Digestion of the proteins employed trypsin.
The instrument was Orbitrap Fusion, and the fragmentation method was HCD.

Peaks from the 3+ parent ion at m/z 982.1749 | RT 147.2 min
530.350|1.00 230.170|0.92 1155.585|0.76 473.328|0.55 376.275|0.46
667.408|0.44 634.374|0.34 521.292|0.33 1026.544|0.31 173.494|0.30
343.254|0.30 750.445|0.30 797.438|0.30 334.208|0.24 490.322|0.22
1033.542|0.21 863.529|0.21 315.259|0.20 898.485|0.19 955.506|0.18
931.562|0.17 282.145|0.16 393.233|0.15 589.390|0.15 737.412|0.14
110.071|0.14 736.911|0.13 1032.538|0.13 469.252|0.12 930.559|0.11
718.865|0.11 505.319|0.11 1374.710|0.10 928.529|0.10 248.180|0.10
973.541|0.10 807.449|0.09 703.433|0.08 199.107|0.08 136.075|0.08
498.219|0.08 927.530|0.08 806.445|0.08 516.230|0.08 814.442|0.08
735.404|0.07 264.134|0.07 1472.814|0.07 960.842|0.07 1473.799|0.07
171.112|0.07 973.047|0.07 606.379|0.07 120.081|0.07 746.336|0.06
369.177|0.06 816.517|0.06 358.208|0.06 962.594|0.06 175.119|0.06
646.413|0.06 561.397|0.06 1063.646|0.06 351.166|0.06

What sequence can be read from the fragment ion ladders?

A neutral mass of 2943.503 Da follows from the precursor at m/z 982.1749 with charge 3+.

y fragments, read from the C-terminus, starting with one water and one proton (19.018):
y1 376.275: +357.257 = K(+229.16)
y2 473.328: +97.053 = P
y3 530.350: +57.022 = G
y4 667.408: +137.058 = H
y5 814.442: +147.034 = M(+15.99)
y6 927.530: +113.088 = L/I
From the last y ion up to MH+: 2016.98 = an unresolved gap

Beginning at a proton (1.007), read the b ions from the N-terminus:
b1 393.233: +392.226 = Y with the terminal +229.16
b2 521.292: +128.059 = Q
b3 634.374: +113.082 = L/I
b4 797.438: +163.064 = Y
b5 898.485: +101.047 = T
b6 955.506: +57.021 = G
b7 1026.544: +71.038 = A
b8 1155.585: +129.041 = E

Between the cleavages of b 1155.585 and y 927.530, by the precursor mass: 862.40 = an unresolved gap

Result: [TMT6plex]-YQLYTGAE[gap 862.40]LM[Oxidation]HGPK[TMT6plex], incomplete where a mass is shown. Each L may be isoleucine.

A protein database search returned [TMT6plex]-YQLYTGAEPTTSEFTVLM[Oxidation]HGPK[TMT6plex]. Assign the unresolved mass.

862.40 Da is PTTSEFTV, whose residues add up to 862.407.
Total: 2943.509 Da calculated, 2943.503 Da from the precursor.

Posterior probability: 99%
Peak annotations: 530.350 = y3 | 230.170 = tag ion | 1155.585 = b8 | 473.328 = y2 | 376.275 = y1 | 667.408 = y4 | 634.374 = b3 | 521.292 = b2 | 1026.544 = b7 | 750.445 = y5-CH4SO | 797.438 = b4 | 334.208 = y4^2 | 863.529 = y6-CH4SO | 898.485 = b5 | 955.506 = b6 | 393.233 = b1 | 110.071 = immonium H | 199.107 = int(PT) | 136.075 = immonium Y | 927.530 = y6 | 516.230 = int(PTTSE) | 814.442 = y5 | 960.842 = precursor-CH4SO^3 | 171.112 = int(PT-CO) | 606.379 = a3 | 120.081 = immonium F | 962.594 = y7-CH4SO | 1063.646 = y8-CH4SO
Likely also present: [TMT6plex]-IFVGGLNPEATEEK[TMT6plex], 2+, precursor 981.55. Ions: 490.322 = b2 | 505.319 = y2 | 589.390 = b3 | 646.413 = b4 | 703.433 = b5 | 735.404 = y4 | 806.445 = y5 | 816.517 = b6 | 930.559 = b7 | 1032.538 = y7